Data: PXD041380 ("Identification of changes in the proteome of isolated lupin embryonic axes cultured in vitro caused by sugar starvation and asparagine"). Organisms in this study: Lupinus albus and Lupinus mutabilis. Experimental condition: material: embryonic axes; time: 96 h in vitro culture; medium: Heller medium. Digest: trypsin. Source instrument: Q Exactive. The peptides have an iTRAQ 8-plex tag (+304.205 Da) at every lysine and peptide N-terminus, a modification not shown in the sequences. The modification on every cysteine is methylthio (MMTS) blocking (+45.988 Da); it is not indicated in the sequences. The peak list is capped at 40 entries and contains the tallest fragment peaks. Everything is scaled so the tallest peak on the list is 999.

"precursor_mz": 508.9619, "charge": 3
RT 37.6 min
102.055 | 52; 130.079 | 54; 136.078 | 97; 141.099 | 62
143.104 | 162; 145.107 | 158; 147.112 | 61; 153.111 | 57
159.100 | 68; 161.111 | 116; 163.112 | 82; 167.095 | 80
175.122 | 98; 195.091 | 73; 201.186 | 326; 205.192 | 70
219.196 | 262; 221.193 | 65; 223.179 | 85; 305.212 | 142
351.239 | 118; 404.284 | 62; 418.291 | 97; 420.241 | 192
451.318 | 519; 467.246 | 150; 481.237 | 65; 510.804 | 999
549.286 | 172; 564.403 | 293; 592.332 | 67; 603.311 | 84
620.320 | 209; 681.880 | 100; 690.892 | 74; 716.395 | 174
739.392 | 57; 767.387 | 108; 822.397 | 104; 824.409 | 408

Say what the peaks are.
451.32: y1
824.41: b5
564.40: y2
620.32: b3
420.24: b1
549.29: b2
305.21: cleaved tag
351.24: y3^2
767.39: b4
481.24: b6^2
739.39: a4
102.06: imm(E)

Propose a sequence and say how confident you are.
  DEAFGHLK (very strong, 99%)

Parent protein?
Lipoxygenase (Lalb_Chr04g0263291, A0A6A4QSI3, Lupinus albus), residues 265 to 272; the same sequence is also encoded elsewhere (other genes: 5).

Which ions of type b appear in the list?
b1, b2, b3, b4, b5 and b6.